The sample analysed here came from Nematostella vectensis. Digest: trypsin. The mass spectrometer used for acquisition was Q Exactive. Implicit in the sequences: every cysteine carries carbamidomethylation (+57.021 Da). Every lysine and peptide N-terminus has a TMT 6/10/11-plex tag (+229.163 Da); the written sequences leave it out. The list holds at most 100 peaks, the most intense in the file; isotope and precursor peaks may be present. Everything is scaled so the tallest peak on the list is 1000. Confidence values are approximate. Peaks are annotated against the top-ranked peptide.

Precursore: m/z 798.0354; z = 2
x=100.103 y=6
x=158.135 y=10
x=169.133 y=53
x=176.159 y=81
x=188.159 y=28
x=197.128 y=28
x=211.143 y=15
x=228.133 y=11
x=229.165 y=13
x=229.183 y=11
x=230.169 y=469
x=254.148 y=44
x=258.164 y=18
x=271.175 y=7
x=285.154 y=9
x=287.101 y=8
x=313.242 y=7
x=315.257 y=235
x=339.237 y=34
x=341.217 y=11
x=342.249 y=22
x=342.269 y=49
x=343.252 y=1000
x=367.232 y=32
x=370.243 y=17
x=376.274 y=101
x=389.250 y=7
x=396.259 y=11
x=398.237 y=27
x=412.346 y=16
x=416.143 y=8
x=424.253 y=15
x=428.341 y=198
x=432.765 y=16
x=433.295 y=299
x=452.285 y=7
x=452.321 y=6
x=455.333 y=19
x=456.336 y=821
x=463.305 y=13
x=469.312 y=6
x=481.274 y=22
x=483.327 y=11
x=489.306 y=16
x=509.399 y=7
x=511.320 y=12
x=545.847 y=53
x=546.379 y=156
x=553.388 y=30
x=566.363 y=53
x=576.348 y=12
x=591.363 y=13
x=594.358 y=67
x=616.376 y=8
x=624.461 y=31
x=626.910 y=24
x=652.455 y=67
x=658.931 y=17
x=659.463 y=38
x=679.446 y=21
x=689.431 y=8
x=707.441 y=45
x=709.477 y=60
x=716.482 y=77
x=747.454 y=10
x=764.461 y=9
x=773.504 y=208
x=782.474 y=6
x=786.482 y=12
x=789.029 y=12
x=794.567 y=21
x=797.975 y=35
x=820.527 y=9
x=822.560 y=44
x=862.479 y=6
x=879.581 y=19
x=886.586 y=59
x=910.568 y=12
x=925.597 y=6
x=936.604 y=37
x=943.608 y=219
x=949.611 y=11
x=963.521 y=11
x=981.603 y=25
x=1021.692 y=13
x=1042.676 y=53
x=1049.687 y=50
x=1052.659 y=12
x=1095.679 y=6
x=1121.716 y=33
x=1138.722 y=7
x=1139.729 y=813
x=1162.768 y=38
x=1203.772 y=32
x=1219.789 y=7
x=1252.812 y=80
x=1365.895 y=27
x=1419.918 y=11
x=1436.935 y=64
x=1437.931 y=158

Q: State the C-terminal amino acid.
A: Lysine, symbol K.

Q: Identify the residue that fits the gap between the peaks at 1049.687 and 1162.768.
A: The match is leucine or isoleucine (L/I): gap 113.081, residue mass 113.084.

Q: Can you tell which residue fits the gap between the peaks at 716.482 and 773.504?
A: Delta = 57.022; match: glycine (G) (residue mass 57.021).

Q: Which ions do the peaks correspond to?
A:
  376.274 y1 +K
  433.295 y2 +G
  546.379 y3 +I
  659.463 y4 +L
  716.482 y5 +G
  773.504 y6 +G
  886.586 y7 +L
  943.608 y8 +G
  1042.676 y9 +V
  1139.729 y10 +P
  1252.812 y11 +I
  626.910 y11^2+
  343.252 b1 +L
  456.336 b2 +I
  553.388 b3 +P
  652.455 b4 +V
  709.477 b5 +G
  822.560 b6 +L
  879.581 b7 +G
  936.604 b8 +G
  1049.687 b9 +L
  1162.768 b10 +I
  1219.789 b11 +G
  315.257 a1
  428.341 a2
  624.461 a4
  794.567 a6
  1021.692 a9
  789.029 precursor-H2O^2+
  169.133 PV-CO internal
  197.128 PV internal
  211.143 IP internal
  228.133 GLG internal
  254.148 PVG internal
  285.154 GLGG internal
  341.217 LGGL internal
  367.232 IPVG internal
  424.253 PVGLG internal
  481.274 PVGLGG internal
  230.169 tag ion

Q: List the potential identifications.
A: LIPVGLGGLIGK
Conf.: 99%

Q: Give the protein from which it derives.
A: VWFA domain-containing protein (NEMVEDRAFT_v1g207953, A7S7E3), residues 4011 to 4022.

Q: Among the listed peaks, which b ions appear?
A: b1, b2, b3, b4, b5, b6, b7, b8, b9, b10 and b11.

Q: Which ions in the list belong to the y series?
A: y1, y2, y3, y4, y5, y6, y7, y8, y9, y10 and y11.

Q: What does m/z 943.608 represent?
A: Peak at m/z 943.608, assigned y8: the last 8 residues (GLGGLIGK), charge 1+.